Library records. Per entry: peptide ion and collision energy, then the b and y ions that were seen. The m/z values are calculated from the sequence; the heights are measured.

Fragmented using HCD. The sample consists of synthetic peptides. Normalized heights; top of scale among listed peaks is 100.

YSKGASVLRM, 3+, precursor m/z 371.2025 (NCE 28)
210.125 2 y3++
306.159 14 y2
419.243 100 y3
431.252 7 y8++
474.768 24 y9++
507.256 4 b5
518.312 22 y4
594.288 10 b6
605.344 18 y5
676.381 5 y6
733.403 48 y7

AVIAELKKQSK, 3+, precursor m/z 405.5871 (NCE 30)
147.113 4 y1
171.113 22 b2
234.145 6 y2
284.197 1 b3
362.203 6 y3
366.242 10 y6++
430.764 11 y7++
466.282 64 y8++
490.298 12 y4
491.308 3 b9++
522.824 100 y9++
572.358 11 y10++
618.393 14 y5
731.477 12 y6
860.520 13 y7
931.557 12 y8

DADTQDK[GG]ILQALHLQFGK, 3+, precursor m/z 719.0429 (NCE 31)
147.113 18 y1
187.071 91 b2
204.134 34 y2
302.098 80 b3
351.203 43 y3
365.206 35 y6++
403.146 47 b4
421.748 14 y7++
457.266 18 y8++
479.261 27 y4
521.296 25 y9++
531.205 11 b5
577.838 49 y10++
592.345 47 y5
621.802 8 b10++
634.380 29 y11++
646.231 10 b6
729.404 100 y6
755.449 51 y12++
782.392 7 b13++
812.962 93 y13++
842.488 48 y7
876.991 44 y14++
888.369 24 b7
913.525 75 y8
927.515 63 y15++
976.497 24 b16++
985.029 62 y16++
1001.453 31 b8
1005.008 6 b17++
1041.584 49 y9
1114.537 11 b9
1154.668 37 y10
1267.752 16 y11

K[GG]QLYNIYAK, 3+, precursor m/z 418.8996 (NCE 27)
147.113 30 y1
186.106 3 b2++
218.150 40 y2
242.648 2 b3++
247.652 3 y4++
371.204 60 b2
381.213 100 y3
386.205 4 y6++
484.288 80 b3
494.297 47 y4
608.340 83 y5
647.351 21 b4
761.394 28 b5
771.404 65 y6
874.478 3 b6
884.488 21 y7

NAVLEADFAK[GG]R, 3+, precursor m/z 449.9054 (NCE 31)
175.119 49 y1
186.087 52 b2
285.156 49 b3
318.185 22 y4++
398.240 13 b4
411.217 5 y6++
417.257 83 y2
488.294 100 y3
532.280 16 y8++
617.333 9 y10++
635.362 75 y4
750.389 62 y5
821.426 84 y6
950.469 59 y7
1063.553 8 y8

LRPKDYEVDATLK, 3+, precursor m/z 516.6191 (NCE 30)
147.113 73 y1
260.197 24 y2
270.192 69 b2
305.687 32 b5++
361.245 11 y3
387.219 41 b6++
432.282 47 y4
451.740 42 b7++
469.745 9 y8++
495.340 26 b4
501.274 34 b8++
547.309 84 y5
558.788 39 b9++
594.306 17 b10++
610.367 43 b5
639.832 16 y11++
644.830 28 b11++
646.377 100 y6
773.430 8 b6
775.420 51 y7
902.473 18 b7
938.483 14 y8

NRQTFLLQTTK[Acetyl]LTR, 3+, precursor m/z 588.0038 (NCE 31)
175.119 24 y1
276.167 16 y2
330.706 3 y5++
380.709 10 b6++
389.251 16 y3
500.258 14 b4
559.356 24 y4
647.326 57 b5
660.404 33 y5
760.410 100 b6
761.452 87 y6
873.494 46 b7
889.510 49 y7
1001.553 12 b8
1002.594 14 y8